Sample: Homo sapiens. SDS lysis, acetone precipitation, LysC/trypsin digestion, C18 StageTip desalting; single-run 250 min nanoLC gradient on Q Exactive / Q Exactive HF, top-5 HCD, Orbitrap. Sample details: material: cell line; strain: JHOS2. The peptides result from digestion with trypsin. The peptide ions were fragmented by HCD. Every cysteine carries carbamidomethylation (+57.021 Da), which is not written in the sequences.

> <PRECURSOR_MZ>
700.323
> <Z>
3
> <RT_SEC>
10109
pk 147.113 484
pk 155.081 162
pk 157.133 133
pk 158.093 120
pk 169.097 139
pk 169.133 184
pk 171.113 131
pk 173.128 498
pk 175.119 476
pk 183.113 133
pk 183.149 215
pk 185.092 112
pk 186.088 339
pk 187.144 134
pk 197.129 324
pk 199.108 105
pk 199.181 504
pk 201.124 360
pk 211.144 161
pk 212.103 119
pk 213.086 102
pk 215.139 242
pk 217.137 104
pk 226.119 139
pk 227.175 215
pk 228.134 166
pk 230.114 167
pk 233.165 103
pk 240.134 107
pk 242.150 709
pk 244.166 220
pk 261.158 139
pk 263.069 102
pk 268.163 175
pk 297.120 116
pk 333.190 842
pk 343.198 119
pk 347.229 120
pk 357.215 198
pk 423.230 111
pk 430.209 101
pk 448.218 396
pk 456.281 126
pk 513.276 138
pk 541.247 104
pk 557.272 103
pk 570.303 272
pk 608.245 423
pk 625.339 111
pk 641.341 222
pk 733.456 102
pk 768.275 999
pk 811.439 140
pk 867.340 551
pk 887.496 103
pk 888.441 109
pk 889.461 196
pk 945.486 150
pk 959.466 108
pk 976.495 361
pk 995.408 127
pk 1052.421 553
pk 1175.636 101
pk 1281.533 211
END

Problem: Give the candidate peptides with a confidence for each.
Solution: GALMANFLTQGQVCCN(+0.98)GTR
Probability correct: 0.99

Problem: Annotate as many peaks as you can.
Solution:
175.12	y1+
333.19	y3+
448.22	y4+
608.25	y5+
768.28	y6+
867.34	y7+
995.41	y8+
1052.42	y9+
1281.53	y11+
242.15	b3+
158.09	y1-NH3+
430.21	y4-H2O+
541.25	b6-NH3+
343.20	internal LTQ

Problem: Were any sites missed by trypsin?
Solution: None were missed.

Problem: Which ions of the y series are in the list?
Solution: y1, y3, y4, y5, y6, y7, y8, y9 and y11.

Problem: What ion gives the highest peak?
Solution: The ion y6+ gives the peak at m/z 768.275; it corresponds to the last 6 residues (CCNGTR), charge 1+.